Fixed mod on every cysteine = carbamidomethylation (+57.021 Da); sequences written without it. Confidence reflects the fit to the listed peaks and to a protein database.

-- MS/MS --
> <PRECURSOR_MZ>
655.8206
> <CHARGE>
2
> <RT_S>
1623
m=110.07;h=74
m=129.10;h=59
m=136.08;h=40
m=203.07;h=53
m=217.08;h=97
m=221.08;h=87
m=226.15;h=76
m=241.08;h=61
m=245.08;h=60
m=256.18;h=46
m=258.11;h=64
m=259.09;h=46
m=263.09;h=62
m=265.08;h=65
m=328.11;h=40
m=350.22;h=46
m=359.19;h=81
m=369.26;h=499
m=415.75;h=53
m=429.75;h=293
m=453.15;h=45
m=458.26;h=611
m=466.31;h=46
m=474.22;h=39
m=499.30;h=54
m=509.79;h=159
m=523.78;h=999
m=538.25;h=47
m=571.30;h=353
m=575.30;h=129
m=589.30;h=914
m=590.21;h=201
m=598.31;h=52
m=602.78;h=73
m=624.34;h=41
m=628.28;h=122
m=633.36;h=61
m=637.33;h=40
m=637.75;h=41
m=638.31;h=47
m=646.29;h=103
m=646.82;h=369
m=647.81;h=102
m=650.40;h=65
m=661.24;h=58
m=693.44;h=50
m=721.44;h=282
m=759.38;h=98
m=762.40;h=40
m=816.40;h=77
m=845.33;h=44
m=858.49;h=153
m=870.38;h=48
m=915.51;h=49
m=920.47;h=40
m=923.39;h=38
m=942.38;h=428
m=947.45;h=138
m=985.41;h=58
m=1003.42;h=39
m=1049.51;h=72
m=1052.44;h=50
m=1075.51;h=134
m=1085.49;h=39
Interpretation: RVLPPSAHGMMD - 99%
Elemental formula: C55H91N17O16S2
Mass error: -0.4 ppm
Intensity explained: 63%
Bonds covered: 9 of 11
Order not shown by the fragments: R1-V2, P5-S6
What each peak is:
523.78: b(10)^2
589.30: b(11)^2
458.26: b(9)^2
369.26: b(3)
942.38: y(9)
646.82: p-H2O^2
429.75: b(8)^2
721.44: b(7)
590.21: y(5)
858.49: b(8)
110.07: Imm-H
650.40: b(6)
265.08: y(2)
263.09: MM internal
661.24: y(6)
693.44: a(7)
915.51: b(9)
256.18: b(2)
466.31: b(4)
453.15: y(4)
845.33: y(8)

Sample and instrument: Recorded for this sample: run type: standard. MS/MS fragmentation: HCD. The sample consists of synthetic peptides.